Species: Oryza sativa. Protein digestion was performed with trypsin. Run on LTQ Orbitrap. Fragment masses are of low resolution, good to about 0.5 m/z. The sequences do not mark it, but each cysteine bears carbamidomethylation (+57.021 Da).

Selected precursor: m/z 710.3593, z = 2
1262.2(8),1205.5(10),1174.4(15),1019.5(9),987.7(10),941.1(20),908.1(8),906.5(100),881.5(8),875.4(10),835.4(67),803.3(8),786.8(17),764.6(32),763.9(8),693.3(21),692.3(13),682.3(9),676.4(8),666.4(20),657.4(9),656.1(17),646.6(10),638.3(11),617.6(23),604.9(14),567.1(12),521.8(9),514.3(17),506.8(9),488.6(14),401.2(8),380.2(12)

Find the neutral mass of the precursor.
1418.704 Da, calculated as (m/z − 1.00728) × 2.

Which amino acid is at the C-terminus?
Arginine (R)

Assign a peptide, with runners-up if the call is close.
1. VDDAIAAFEELAR (prob. 99%)

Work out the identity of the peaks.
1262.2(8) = unassigned,1205.5(10) = y(11),1174.4(15) = b(11),1019.5(9) = y(9),987.7(10) = unassigned,941.1(20) = unassigned,908.1(8) = unassigned,906.5(100) = y(8),881.5(8) = unassigned,875.4(10) = unassigned,835.4(67) = y(7),803.3(8) = b(8),786.8(17) = unassigned,764.6(32) = y(6),763.9(8) = unassigned,693.3(21) = unassigned,692.3(13) = unassigned,682.3(9) = unassigned,676.4(8) = unassigned,666.4(20) = unassigned,657.4(9) = unassigned,656.1(17) = b(7),646.6(10) = unassigned,638.3(11) = b(7)-H2O,617.6(23) = unassigned,604.9(14) = unassigned,567.1(12) = b(6)-H2O,521.8(9) = unassigned,514.3(17) = b(5),506.8(9) = unassigned,488.6(14) = unassigned,401.2(8) = b(4),380.2(12) = unassigned

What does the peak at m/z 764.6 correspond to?
m/z 764.6 represents y(6), namely the last 6 residues (FEELAR), charge 1+.

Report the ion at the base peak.
Identity of m/z 906.5: y(8) - the last 8 residues (AAFEELAR), charge 1+.